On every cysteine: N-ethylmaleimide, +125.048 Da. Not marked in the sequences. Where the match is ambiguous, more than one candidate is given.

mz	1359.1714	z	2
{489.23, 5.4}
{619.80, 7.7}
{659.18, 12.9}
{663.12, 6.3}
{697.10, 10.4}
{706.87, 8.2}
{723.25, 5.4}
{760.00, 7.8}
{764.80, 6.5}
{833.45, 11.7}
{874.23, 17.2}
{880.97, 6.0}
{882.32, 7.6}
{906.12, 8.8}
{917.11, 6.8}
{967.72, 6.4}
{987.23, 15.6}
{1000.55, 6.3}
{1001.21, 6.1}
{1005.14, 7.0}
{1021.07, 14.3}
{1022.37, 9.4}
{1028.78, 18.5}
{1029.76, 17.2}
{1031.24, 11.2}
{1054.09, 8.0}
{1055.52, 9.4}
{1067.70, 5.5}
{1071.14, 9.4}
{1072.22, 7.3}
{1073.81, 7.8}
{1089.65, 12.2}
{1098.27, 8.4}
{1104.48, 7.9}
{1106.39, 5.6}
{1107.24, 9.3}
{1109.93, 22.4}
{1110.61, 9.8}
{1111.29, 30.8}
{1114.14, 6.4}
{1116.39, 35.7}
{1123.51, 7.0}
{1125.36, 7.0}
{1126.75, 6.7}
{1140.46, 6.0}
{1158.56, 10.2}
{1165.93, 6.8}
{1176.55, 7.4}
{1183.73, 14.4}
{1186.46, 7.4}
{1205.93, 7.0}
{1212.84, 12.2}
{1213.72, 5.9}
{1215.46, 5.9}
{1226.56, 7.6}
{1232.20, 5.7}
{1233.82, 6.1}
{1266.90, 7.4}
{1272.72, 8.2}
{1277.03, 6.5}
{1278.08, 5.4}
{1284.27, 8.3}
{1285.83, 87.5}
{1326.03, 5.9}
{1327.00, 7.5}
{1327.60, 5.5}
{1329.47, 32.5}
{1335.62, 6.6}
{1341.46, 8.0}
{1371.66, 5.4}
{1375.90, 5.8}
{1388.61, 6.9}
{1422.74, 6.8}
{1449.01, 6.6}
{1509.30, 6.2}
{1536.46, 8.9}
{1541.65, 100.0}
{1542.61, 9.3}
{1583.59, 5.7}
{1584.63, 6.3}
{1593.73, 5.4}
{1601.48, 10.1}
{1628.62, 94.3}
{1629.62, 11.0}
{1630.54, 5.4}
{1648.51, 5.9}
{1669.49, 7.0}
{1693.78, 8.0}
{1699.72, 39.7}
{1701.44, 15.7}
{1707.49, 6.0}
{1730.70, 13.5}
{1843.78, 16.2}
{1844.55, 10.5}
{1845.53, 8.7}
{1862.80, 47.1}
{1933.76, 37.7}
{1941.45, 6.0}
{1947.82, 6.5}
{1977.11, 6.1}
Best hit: LNNIEISAYASPDGGVELNTGLAENR
Estimated probability: 99%
Molecular formula: C115H185N33O43; Monoisotopic mass: 2716.3304 Da; Intensity explained: 43%; Observed mass: 2716.328 Da
Peaks accounted for: 1541.65 (y15+) | 1628.62 (y16+) | 1862.80 (y18+) | 1699.72 (y17+) | 1933.76 (y19+) | 1116.39 (y10+) | 1329.47 (y13+) | 874.23 (y8+) | 1843.78 (b18+) | 987.23 (y9+) | 1730.70 (b17+) | 659.18 (y6+) | 1629.62 (y16+ 13C) | 697.10 (b6+) | 1158.56 (b11-H2O+) | 1601.48 (b16+) | 1542.61 (y15+ 13C) | 1176.55 (b11+) | 1388.61 (b13+) | 1584.63 (b16-NH3+) | 1215.46 (y11+) | 1583.59 (b16-H2O+) | 489.23 (y4+)

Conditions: Digestion protease: trypsin. The instrument in this experiment was Orbitrap Fusion Lumos; ions were fragmented by CID. Fragment tolerance: 0.5 m/z.